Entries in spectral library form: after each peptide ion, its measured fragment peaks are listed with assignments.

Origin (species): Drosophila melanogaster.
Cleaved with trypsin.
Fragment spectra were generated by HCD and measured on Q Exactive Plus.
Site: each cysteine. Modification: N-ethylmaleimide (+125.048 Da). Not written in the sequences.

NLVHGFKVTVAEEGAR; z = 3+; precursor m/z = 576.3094
129.102   1000
228.134   949 b2
632.297   948 y6
136.076   813
175.119   735 y1
601.294   704
700.868   690 y13++
200.140   623 a2
750.422   558
832.417   548 y8
574.298   530
548.600   492
731.368   480 y7
614.388   455
829.387   422
561.263   360 y5
883.500   355
786.434   345
147.113   325
476.167   307
693.883   300
937.401   280
678.324   277
899.520   272
120.081   270 imm. F
173.129   260
349.678   257
770.412   252
467.582   244 y13+++
303.178   225 y3
327.202   220 b3
687.383   215
130.087   211
432.220   204 y4
931.487   197 y9
201.124   195
502.226   193
901.503   192
251.151   191
823.428   187
793.353   184
288.203   182
269.113   180
223.156   180
500.604   178 y14+++
143.118   170
273.656   165
649.368   157
632.339   156 y12++
805.945   149
880.382   147
477.564   147
211.108   146 b2-NH3
563.299   144
546.304   142
503.294   141
761.415   141
243.146   140
307.697   140
543.262   139
171.113   137
845.468   133
416.262   132
361.706   128
Probability correct: 0.90